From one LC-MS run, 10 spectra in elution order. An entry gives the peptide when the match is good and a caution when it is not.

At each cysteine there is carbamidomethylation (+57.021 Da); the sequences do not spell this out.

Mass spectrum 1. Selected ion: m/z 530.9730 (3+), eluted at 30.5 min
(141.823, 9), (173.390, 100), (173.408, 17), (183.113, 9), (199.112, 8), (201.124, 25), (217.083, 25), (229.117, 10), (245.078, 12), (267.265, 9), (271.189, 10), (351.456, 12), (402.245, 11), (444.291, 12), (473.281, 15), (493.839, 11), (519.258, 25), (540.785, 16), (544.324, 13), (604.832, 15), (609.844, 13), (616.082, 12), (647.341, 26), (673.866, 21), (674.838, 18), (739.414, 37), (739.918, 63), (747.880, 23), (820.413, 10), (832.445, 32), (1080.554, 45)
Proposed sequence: LGVLKPGLYTM(+15.99)QVR
Match confidence: 90%
Alternatives: none in contention
Molecular formula: C72H123N19O19S | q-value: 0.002
Fragment assignments:
- 402.245: y3
- 540.785: y9²⁺
- 604.832: y10²⁺
- 739.414: y13²⁺
- 739.918: y13²⁺ isotope
- 1080.554: y9

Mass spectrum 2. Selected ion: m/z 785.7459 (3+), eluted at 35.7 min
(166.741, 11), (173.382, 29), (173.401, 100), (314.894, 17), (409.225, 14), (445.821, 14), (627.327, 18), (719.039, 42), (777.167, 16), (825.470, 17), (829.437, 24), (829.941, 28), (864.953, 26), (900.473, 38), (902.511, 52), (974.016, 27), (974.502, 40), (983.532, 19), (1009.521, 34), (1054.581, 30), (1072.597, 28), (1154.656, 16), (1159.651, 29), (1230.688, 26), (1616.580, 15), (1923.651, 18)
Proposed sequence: ISHAFAAGVQGYVASAHDLATIR
Match confidence: 90%
Alternatives: none in contention
Molecular formula: C105H163N31O31 | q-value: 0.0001
Fragment assignments:
- 409.225: b4
- 627.327: b6
- 719.039: y21³⁺
- 825.470: y7
- 829.437: y16²⁺
- 829.941: y16²⁺ isotope
- 864.953: y17²⁺
- 900.473: y18²⁺
- 974.016: y19²⁺
- 983.532: y9
- 1009.521: y20²⁺
- 1054.581: y10

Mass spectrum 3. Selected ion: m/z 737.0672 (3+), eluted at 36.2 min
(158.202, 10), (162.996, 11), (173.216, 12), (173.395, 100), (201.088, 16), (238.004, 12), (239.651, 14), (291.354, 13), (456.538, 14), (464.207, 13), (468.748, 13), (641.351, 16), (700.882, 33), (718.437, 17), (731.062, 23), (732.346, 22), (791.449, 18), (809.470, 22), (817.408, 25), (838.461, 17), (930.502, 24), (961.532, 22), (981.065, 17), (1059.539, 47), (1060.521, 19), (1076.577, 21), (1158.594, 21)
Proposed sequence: SSLHALTVPGAVDGWLALHHK
Match confidence: 60%
Alternatives: other (prob. 40%)
Fragment assignments:
- 641.351: y18³⁺
- 700.882: y13²⁺
- 718.437: y6
- 731.062: p-H2O³⁺
- 791.449: b8-H2O
- 961.532: y8
- 1059.539: y9-NH3
- 1076.577: y9
- 1158.594: y10-NH3

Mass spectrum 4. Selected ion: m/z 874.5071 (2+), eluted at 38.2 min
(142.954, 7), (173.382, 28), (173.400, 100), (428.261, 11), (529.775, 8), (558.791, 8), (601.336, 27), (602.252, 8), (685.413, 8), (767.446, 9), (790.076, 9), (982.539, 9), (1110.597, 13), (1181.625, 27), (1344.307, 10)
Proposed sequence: LGVALIAQSQPEIPGVR
Match confidence: 90%
Alternatives: none in contention
Molecular formula: C78H134N22O23 | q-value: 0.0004
Fragment assignments:
- 428.261: y4
- 767.446: y7
- 982.539: y9
- 1110.597: y10
- 1181.625: y11

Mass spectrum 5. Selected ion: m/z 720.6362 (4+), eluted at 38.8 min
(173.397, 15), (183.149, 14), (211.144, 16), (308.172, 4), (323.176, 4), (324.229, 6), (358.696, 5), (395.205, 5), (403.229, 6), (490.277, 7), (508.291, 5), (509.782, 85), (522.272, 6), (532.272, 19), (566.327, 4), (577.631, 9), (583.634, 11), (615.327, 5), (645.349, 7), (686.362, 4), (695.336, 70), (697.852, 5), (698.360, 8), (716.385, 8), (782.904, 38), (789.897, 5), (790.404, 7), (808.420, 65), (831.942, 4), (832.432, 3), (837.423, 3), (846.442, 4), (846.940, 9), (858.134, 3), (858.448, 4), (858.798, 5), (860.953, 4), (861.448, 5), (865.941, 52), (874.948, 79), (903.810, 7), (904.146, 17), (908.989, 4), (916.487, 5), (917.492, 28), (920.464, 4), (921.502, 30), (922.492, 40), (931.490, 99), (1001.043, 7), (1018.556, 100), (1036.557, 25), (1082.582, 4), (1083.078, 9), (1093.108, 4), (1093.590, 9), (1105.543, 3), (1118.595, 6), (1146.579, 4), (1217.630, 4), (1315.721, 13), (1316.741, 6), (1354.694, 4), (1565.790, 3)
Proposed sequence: AVHSLHAYFIRPGDPSIPLLYEVER
Match confidence: 99%
Alternatives: none in contention
Molecular formula: C134H203N35O36 | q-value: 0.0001
Fragment assignments:
- 183.149: IP-CO internal
- 211.144: IP internal
- 308.172: b3
- 323.176: b6²⁺
- 324.229: IPL internal
- 358.696: b7²⁺
- 395.205: b4
- 403.229: y3
- 490.277: b5-H2O
- 508.291: b5
- 509.782: y8²⁺
- 522.272: b14³⁺
- 532.272: y4
- 566.327: y9²⁺
- 583.634: b16³⁺
- 645.349: b6
- 695.336: y5
- 716.385: b7
- 782.904: b14²⁺
- 790.404: y6-H2O
- 808.420: y6
- 865.941: b16-H2O²⁺
- 874.948: b16²⁺
- 903.810: y23³⁺
- 904.146: y23³⁺ isotope
- 921.502: y7
- 922.492: b17-H2O²⁺
- 931.490: b17²⁺
- 1001.043: y17²⁺
- 1018.556: y8
- 1036.557: b19²⁺
- 1082.582: y18²⁺
- 1083.078: y18²⁺ isotope
- 1093.108: b20²⁺
- 1315.721: y11

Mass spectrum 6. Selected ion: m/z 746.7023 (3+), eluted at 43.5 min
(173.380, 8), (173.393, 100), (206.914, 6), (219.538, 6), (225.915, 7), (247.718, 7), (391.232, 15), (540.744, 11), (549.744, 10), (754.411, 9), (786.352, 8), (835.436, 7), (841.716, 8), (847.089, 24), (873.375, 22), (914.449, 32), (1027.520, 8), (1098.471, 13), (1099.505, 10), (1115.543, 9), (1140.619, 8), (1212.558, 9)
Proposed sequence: SLEDHGFSPQLLCSLYPFK
Match confidence: 90%
Alternatives: none in contention
Molecular formula: C103H152N24O30S | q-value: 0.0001
Fragment assignments:
- 391.232: y3
- 540.744: b10-H2O²⁺
- 549.744: b10²⁺
- 754.411: y6
- 786.352: b7
- 873.375: b8
- 914.449: y7
- 1027.520: y8
- 1098.471: b10
- 1140.619: y9

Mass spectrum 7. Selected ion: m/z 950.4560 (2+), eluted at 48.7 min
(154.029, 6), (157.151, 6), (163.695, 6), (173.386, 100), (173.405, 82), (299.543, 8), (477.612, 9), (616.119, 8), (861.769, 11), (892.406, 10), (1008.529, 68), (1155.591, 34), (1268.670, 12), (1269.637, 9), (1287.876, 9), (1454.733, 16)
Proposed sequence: GCDLGELFPAGFLSGGFR
Match confidence: 60%
Alternatives: other (prob. 40%)
Fragment assignments:
- 1008.529: y10
- 1155.591: y11
- 1268.670: y12
- 1454.733: y14

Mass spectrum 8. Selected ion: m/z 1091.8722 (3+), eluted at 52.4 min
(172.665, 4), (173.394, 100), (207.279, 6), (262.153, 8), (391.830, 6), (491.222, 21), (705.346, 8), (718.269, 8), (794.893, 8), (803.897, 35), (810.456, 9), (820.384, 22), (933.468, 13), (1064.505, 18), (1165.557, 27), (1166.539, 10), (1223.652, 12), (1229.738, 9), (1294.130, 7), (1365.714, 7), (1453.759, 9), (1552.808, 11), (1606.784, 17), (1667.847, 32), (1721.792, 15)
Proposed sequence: WIGVGPSLWQVTEVDPGSSLTMLDTIGGDSR
Match confidence: 90%
Alternatives: none in contention
Molecular formula: C144H225N37O48S | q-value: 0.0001
Fragment assignments:
- 262.153: y2
- 491.222: y5
- 705.346: y7
- 794.893: y16-H2O²⁺
- 803.897: y16²⁺
- 810.456: b8
- 820.384: y8
- 933.468: y9
- 1064.505: y10
- 1165.557: y11
- 1223.652: b11
- 1453.759: b13
- 1552.808: b14
- 1606.784: y16
- 1667.847: b15
- 1721.792: y17

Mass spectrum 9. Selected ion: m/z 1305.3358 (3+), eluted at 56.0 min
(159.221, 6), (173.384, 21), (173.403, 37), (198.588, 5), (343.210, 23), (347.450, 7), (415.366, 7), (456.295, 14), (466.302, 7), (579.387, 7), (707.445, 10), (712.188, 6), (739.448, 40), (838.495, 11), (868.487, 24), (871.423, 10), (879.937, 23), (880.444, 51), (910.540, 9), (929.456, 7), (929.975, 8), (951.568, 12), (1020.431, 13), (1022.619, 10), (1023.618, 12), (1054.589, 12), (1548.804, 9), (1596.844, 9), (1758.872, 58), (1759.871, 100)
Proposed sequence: LAPIALQMLASIDEETVNFVPNYDSQSVEPSVLPAR
Match confidence: 90%
Alternatives: none in contention
Molecular formula: C174H277N43O57S | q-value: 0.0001
Fragment assignments:
- 343.210: y3
- 456.295: y4
- 466.302: b5
- 579.387: b6
- 707.445: b7
- 739.448: y7
- 838.495: b8
- 868.487: y8
- 871.423: y16-NH3²⁺
- 879.937: y16²⁺
- 951.568: b9
- 1022.619: b10
- 1023.618: b10 isotope
- 1054.589: y10
- 1758.872: y16
- 1759.871: y16 isotope

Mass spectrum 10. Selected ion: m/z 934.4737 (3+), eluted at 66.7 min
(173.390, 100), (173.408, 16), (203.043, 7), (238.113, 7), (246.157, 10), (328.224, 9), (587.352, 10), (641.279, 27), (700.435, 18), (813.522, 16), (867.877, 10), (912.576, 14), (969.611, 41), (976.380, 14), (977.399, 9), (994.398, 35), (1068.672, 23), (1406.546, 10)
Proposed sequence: QVFDEGCSAPEDALDVVGVLLEVLAR
Match confidence: 90%
Alternatives: none in contention
Molecular formula: C122H197N31O42S | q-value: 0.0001
Fragment assignments:
- 246.157: y2
- 587.352: y5
- 641.279: PEDALD internal
- 700.435: y6
- 813.522: y7
- 912.576: y8
- 969.611: y9
- 976.380: b9-H2O
- 994.398: b9
- 1068.672: y10
- 1406.546: b13

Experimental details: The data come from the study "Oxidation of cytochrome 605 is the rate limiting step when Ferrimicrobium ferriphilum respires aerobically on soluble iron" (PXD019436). The sample is from Ferrimicrobium acidiphilum DSM 19497. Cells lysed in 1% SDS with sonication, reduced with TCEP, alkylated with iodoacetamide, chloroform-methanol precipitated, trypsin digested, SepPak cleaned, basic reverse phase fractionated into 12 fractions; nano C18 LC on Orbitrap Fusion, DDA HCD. Experimental condition: run type: fraction series; strain: DSM 19497; material: cells; fraction: basic reverse phase fraction 04. Enzymatic digestion was performed using trypsin. MS/MS on Orbitrap Fusion, fragmentation by HCD.